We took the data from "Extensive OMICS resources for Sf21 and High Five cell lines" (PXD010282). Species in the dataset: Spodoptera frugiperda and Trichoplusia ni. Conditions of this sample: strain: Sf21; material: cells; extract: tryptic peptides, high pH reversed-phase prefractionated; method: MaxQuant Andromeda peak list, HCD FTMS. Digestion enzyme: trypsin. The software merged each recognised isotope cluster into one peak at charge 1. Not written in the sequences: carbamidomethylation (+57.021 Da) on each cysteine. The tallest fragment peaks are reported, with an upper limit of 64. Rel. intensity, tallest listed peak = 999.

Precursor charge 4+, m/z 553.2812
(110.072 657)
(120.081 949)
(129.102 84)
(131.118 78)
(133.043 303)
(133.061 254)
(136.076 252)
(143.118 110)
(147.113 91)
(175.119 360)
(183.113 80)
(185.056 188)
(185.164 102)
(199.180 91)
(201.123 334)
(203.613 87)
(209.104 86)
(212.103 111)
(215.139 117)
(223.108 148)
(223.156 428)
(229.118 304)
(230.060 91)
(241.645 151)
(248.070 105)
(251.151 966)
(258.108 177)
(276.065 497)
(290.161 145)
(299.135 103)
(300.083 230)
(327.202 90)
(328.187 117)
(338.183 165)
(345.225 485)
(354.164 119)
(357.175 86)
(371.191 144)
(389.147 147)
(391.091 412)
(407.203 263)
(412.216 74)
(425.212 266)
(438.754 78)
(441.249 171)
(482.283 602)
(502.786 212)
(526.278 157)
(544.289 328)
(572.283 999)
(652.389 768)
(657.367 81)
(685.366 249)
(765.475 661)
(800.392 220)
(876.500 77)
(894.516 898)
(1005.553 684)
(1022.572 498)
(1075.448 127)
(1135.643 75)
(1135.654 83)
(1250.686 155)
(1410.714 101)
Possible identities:
- HLSSFLDCDLQELVAHGLR (99%)
Mods: only the fixed ones
Chemical formula: C96H152N28O30S
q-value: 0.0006
Neutral mass: 2209.096 Da
Assignments:
imm. H 110.072
imm. F 120.081
imm. C(cam) 133.043
y1 175.119
int(LS-H2O) 183.113
int(LS) 201.123
int(AH) 209.104
a2 223.156
int(LD) 229.118
y4^2 241.645
int(DC-CO) 248.070
b2 251.151
int(QE) 258.108
int(DC) 276.065
b3 338.183
y3 345.225
int(DLQ) 357.175
int(LQE) 371.191
int(LDC) 389.147
int(DCD) 391.091
b4-H2O 407.203
b4 425.212
y8-H2O^2 438.754
y4 482.283
y9-H2O^2 502.786
a5 544.289
b5 572.283
y6 652.389
b6 685.366
y7 765.475
b7 800.392
y8-H2O 876.500
y8 894.516
y9-NH3 1005.553
y9 1022.572
b9 1075.448
y10 1135.654
y11 1250.686
y12 1410.714